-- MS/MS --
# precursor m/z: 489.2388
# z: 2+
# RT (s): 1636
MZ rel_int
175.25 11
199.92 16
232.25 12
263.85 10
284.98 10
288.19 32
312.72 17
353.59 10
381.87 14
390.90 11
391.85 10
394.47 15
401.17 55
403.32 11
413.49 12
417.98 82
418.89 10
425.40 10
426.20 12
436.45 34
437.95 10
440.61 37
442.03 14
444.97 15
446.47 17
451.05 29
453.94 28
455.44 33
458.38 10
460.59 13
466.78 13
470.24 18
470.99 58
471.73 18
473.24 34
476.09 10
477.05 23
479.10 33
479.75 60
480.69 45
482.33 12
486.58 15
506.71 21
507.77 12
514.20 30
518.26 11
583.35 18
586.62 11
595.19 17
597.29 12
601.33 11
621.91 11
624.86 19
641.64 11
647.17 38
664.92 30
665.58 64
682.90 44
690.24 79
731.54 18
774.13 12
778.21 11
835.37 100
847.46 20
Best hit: AAGLDM[+15.9949]DIR (secure)
Modified residues: oxidation on M6
Molecular formula: C39H68N12O15S
Calculated mass: 976.4648 Da
Mass error: -1.8 ppm
Explained intensity: 17%
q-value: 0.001
Source protein: Basic amino acid ABC transporter substrate-binding protein (Defa_19490, A0ABQ0EA18)
Species: Desulfovibrio falkowii
Observed mass: 976.463 Da
Residues the ladder does not order: L4-M6, I8-R9
Identified fragments:
| m/z | ion |
|---|---|
| 288.19 | y2 |
| 403.32 | y3 |
| 453.94 | y8++ |
| 690.24 | b7 |
| 778.21 | y6 |
| 835.37 | y7 |

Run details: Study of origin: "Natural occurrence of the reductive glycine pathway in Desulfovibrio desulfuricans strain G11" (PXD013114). organism=Desulfovibrio falkowii. Sample details: strain: G11 (DSM 7057); material: cells; medium: heterotrophic (acetate/H2/CO2/sulphate); time: late exponential phase. Enzymatic digestion was performed using trypsin. Precursors were fragmented using CID; instrument: LTQ Orbitrap. The fragment scans are low resolution (about ±0.5 m/z).